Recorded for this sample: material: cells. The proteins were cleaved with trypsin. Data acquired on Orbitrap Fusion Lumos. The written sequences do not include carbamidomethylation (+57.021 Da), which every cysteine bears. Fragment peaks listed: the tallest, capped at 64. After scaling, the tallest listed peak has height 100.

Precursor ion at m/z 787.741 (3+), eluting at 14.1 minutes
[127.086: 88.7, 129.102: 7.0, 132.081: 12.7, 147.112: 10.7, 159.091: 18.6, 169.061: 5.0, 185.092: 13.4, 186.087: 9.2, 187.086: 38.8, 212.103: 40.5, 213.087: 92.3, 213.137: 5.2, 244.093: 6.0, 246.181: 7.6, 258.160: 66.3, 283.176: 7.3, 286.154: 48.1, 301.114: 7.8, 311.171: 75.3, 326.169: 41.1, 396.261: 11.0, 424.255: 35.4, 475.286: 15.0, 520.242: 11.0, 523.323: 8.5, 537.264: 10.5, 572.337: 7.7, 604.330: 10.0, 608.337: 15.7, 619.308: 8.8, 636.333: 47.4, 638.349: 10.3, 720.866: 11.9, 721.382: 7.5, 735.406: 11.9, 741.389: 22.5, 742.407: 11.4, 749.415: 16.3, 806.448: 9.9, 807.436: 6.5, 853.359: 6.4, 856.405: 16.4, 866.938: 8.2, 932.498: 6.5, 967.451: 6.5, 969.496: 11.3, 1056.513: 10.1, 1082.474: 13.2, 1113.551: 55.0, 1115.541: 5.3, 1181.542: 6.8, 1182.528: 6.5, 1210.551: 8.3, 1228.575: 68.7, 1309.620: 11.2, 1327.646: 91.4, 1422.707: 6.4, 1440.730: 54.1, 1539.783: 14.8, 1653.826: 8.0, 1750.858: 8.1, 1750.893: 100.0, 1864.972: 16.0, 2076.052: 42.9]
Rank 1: VWPDLPNVIVDGSLDHETQVK - firm, 99%
Chemical formula: C106H165N27O34; Monoisotopic mass: 2360.2012 Da; Matched intensity: 71%; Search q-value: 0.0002
Peaks accounted for: 1750.893 (y16+) | 213.087 (internal PD) | 1327.646 (y12+) | 311.171 (internal PNV) | 1228.575 (y11+) | 258.160 (a2+) | 1113.551 (y10+) | 1440.730 (y13+) | 286.154 (b2+) | 636.333 (internal PDLPNV) | 2076.052 (y19+) | 326.169 (internal PDL) | 212.103 (internal PN) | 424.255 (internal LPNV) | 741.389 (y6+) | 159.091 (imm W) | 475.286 (y4+) | 185.092 (internal PD-CO) | 720.866 (y13++) | 969.496 (y8+) | 147.112 (y1+) | 537.264 (internal PDLPN) | 638.349 (internal PNVIVD) | 604.330 (y5+) | 523.323 (internal PNVIV) | 866.938 (y16-H2O++) | 1653.826 (y15+) | 246.181 (y2+) | 129.102 (y1-H2O+) | 932.498 (y17++) | 1422.707 (y13-H2O+)